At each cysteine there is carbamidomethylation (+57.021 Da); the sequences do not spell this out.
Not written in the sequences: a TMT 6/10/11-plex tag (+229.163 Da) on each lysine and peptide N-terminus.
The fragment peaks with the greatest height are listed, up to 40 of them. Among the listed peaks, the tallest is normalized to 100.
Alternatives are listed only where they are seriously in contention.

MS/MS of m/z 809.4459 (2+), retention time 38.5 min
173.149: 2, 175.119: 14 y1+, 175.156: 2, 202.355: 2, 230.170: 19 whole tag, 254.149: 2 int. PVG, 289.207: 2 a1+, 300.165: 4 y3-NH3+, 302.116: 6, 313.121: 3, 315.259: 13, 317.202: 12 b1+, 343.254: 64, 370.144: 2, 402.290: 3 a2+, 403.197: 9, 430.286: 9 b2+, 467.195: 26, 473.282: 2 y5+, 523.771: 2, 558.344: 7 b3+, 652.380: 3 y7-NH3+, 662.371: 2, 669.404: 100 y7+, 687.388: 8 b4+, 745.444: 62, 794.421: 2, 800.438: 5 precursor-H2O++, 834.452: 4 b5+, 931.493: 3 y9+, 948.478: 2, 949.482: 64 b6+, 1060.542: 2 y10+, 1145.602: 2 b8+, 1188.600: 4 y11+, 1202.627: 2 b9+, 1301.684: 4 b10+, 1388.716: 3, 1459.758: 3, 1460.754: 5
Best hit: SIQEFDPVGVAAR (prob. 99%)
PTMs: only the fixed ones
Formula: C69[13C]4H117N18[15N]O22
Calculated mass: 1616.8725 Da
Error: +2.9 ppm
Cleavages seen: 10 of 12
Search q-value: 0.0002
Organism: Oceanidesulfovibrio marinus
Neutral mass: 1616.877 Da
Stretches of unproven order: P7-V8

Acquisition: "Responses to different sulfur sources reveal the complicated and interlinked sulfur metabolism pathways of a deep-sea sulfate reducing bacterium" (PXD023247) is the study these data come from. The analysed material came from Oceanidesulfovibrio marinus. Recorded for this sample: run type: fraction series; strain: CS1; material: cells. Digestion protease: trypsin. The peptide ions were fragmented by HCD; the mass spectrometer was Q Exactive Plus.